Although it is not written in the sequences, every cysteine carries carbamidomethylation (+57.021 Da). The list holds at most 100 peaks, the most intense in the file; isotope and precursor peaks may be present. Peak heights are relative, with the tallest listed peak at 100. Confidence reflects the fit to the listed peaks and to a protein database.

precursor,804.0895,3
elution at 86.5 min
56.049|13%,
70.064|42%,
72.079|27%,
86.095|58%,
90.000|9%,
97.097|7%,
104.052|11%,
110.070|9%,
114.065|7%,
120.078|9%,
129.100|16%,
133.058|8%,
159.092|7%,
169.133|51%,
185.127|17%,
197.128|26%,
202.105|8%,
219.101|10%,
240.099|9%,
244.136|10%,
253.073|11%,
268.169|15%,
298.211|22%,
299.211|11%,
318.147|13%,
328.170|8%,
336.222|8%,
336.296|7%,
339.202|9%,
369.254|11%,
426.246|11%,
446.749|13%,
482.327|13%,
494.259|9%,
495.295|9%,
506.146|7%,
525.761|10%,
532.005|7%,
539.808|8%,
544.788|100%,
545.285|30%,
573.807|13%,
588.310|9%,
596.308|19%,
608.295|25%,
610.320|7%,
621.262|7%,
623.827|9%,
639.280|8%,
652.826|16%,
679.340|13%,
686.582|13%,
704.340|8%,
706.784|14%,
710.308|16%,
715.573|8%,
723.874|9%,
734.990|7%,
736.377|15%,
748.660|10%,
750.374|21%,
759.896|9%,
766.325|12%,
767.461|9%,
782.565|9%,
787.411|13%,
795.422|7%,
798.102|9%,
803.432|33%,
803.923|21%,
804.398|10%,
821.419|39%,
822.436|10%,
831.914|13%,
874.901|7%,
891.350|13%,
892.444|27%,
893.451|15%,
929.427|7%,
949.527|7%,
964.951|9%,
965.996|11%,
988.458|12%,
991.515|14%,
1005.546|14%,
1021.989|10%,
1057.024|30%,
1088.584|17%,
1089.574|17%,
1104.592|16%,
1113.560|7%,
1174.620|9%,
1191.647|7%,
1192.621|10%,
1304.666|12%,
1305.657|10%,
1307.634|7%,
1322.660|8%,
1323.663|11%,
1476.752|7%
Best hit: LALALADEHAVSMPVAAAANEAFK (prob. 99%)
Mods: none | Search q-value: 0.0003 | Source protein: Putative oxidoreductase (L484_027144, W9S144)
Ion assignments:
70.064 → immonium P
72.079 → immonium V
86.095 → immonium L/I
104.052 → immonium M
110.070 → immonium H
120.078 → immonium F
129.100 → y1-H2O
169.133 → int(PV-CO)
185.127 → b2
197.128 → int(PV)
298.211 → b3
318.147 → int(VSM)
339.202 → int(PVAA)
369.254 → b4
482.327 → b5
494.259 → y4
544.788 → y11 2+
545.285 → y11 2+ iso1
596.308 → b12 2+
608.295 → y5
610.320 → y12 2+
652.826 → b13-H2O 2+
679.340 → y6
750.374 → y7
759.896 → b15 2+
795.422 → b16 2+
821.419 → y8
892.444 → y9
893.451 → y9 iso1
929.427 → y18 2+
964.951 → y19 2+
991.515 → y10
1005.546 → b10
1057.024 → y21 2+
1088.584 → y11
1104.592 → b11
1113.560 → y22 2+
1191.647 → b12
1304.666 → b13-H2O
1322.660 → b13
1323.663 → b13 iso1
1476.752 → y15

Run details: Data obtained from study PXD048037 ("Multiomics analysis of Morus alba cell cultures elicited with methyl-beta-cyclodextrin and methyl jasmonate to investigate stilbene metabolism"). Source organism: Morus alba. The sample: material: suspension culture cells; extract: total protein, phenol extraction, tryptic digest. Digestion was done with trypsin. Note that the data were acquired on 6550 iFunnel Q-TOF LC/MS with CID fragmentation.